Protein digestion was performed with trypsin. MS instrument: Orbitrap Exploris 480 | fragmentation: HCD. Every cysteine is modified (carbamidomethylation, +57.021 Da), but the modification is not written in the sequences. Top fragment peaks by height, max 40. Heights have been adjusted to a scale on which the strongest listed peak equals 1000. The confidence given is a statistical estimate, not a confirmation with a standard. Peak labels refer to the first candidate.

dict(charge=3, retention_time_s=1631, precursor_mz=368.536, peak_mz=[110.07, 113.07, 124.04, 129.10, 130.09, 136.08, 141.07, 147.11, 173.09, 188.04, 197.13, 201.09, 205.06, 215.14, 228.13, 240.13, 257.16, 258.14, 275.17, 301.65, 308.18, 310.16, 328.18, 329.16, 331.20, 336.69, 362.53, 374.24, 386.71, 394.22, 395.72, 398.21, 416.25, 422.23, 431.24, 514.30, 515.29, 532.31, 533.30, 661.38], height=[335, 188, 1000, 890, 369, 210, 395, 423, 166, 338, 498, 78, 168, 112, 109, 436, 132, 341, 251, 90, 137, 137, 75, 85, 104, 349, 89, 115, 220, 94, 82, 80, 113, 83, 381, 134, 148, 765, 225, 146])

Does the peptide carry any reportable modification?
No.

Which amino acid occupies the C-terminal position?
Lysine, K.

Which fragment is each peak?
147.11  y1 +K
661.38  y5
331.20  y5^2+
395.72  y6^2+ +E
431.24  y7^2+ +A
129.10  y1-H2O
130.09  y1-NH3
258.14  y2-H2O
515.29  y4-H2O
386.71  y6-H2O^2+
422.23  y7-H2O^2+
215.14  a2
362.53  precursor-H2O^3+

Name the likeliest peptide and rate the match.
ELAEKEKEK (prob. 0.99)

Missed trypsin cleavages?
Cleavage did not occur after K5 and K7; the total is 2.

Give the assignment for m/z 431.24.
Peak m/z 431.24 -> y7^2+: the last 7 residues (AEKEKEK), charge 2+.

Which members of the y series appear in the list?
y1, y5, y6 and y7.